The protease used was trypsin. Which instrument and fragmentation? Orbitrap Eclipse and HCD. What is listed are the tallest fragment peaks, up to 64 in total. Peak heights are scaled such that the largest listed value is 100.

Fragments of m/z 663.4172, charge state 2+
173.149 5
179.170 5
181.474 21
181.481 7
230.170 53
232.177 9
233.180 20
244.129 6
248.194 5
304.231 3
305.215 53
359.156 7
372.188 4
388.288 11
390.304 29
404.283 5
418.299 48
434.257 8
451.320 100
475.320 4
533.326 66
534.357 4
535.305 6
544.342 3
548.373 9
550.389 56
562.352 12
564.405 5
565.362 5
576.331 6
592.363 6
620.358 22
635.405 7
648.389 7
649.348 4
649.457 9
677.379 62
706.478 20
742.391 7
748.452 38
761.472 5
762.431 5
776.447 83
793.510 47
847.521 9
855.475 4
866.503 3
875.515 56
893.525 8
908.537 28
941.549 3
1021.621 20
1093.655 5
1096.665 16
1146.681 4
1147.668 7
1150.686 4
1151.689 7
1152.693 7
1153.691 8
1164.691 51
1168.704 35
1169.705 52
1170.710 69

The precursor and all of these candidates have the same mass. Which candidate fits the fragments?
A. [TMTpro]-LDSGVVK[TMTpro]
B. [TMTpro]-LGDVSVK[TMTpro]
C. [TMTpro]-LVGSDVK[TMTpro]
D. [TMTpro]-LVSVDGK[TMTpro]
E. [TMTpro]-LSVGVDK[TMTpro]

Best fit: A
Number of matched b and y ions: 12 for A, 7 for B, 6 for C, 4 for D and 4 for E.

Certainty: near certain
What each peak is:
  244.129 internal SGV
  305.215 cleaved tag
  359.156 internal DSGV
  390.304 a1
  418.299 b1
  451.320 y1
  533.326 b2
  550.389 y2
  592.363 a3
  620.358 b3
  649.457 y3
  677.379 b4
  706.478 y4
  748.452 a5
  776.447 b5
  793.510 y5
  847.521 a6
  875.515 b6
  908.537 y6